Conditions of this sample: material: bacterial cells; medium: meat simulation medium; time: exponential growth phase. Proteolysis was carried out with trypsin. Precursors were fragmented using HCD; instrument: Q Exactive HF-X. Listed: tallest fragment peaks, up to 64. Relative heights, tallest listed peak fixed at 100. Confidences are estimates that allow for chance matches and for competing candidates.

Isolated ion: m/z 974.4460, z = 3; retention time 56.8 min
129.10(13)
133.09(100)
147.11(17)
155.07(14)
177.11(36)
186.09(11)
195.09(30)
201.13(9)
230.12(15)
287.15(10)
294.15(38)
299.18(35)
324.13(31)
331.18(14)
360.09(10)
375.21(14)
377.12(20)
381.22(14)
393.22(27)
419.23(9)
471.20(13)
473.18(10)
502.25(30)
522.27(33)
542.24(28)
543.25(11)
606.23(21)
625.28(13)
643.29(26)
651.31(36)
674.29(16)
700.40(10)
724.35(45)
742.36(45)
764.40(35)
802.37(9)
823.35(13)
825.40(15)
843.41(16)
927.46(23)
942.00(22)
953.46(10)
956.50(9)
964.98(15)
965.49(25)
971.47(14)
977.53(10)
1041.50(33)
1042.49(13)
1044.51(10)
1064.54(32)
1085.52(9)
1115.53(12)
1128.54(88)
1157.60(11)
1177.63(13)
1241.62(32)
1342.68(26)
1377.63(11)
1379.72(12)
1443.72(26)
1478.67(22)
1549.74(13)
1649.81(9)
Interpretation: GHEFATVTQNM[Oxidation]DMTTLSNYLEEVM[Oxidation]K (prob. 75%); else GHEFATVTQNMDM[Oxidation]TTLSNYLEEVM[Oxidation]K (prob. 10%)
The doubt is over which residue is modified.
Protein match: Phosphoketolase family protein (KII88_08430, A0AB35G1H8)
Position in protein: 403-427
Species: Leuconostoc gelidum
Peak labels for the leading candidate: y1 (147.11) | y2 (294.15) | y3 (393.22) | y4 (522.27) | y5 (651.31) | y6 (764.40) | y7 (927.46) | y8 (1041.50) | y9 (1128.54) | y10 (1241.62) | y11 (1342.68) | y12 (1443.72) | b2 (195.09) | b3 (324.13) | b4 (471.20) | b5 (542.24) | b6 (643.29) | b7 (742.36) | b8 (843.41) | b9 (971.47) | b10 (1085.52) | b12^2 (674.29) | y1-18 (129.10) | y6-64 (700.40) | y9-64 (1064.54) | y12-64 (1379.72) | b6-18 (625.28) | b7-18 (724.35) | b8-18 (825.40) | b9-18 (953.46) | internal-TV (201.13) | internal-TQ (230.12) | internal-NM[Oxidation]D (377.12) | internal-FATV (419.23)